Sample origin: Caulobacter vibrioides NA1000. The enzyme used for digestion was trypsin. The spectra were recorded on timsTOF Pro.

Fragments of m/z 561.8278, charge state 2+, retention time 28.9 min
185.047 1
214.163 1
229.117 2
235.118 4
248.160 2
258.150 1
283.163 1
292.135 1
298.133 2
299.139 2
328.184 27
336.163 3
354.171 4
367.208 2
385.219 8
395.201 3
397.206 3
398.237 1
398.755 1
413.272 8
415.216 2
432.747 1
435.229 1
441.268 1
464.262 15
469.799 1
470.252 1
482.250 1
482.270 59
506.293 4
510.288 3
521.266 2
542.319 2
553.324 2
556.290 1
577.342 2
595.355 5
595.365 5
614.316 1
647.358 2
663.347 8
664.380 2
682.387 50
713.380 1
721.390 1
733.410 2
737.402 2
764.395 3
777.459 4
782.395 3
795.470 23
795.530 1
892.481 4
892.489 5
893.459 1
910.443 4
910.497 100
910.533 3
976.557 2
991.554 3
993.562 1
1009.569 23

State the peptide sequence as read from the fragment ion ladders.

Given a precursor m/z of 561.8278 and a charge of 2+, the neutral mass equals 1121.641 Da.

y series (read from the C-terminus; start 19.018, water plus a proton):
y2 248.160: +229.142 = possibly K + T (order not shown)
y3 385.219: +137.059 = H
y4 482.270: +97.051 = P
y5 595.355: +113.085 = L/I
y6 682.387: +87.032 = S
y7 795.470: +113.083 = L/I
y8 910.497: +115.027 = D
y9 1009.569: +99.072 = V
From the last y ion up to MH+: 113.08 = L/I

b series read N-terminus first; origin at a proton (1.007):
b? 328.184: +327.177 = a gap of unknown composition
b? 441.268: +113.084 = L/I

Sequence with mass gaps: LVDLSLPH<229.142>. Any L could be I.

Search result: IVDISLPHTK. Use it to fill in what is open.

229.142 Da is TK, whose residues add up to 229.143.
Calculated mass 1121.644 Da; observed 1121.641 Da.

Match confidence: 0.99
Marked peaks:
  229.12 internal DI
  235.12 internal PH
  248.16 y2+
  328.18 b3+
  336.16 internal PHT
  367.21 y3-H2O+
  385.22 y3+
  398.24 y7++
  413.27 a4+
  415.22 internal VDIS
  441.27 b4+
  464.26 y4-H2O+
  482.27 y4+
  510.29 b5-H2O+
  577.34 y5-H2O+
  595.36 y5+
  664.38 y6-H2O+
  682.39 y6+
  777.46 y7-H2O+
  795.47 y7+
  892.49 y8-H2O+
  893.46 y8-NH3+
  910.50 y8+
  991.55 y9-H2O+
  1009.57 y9+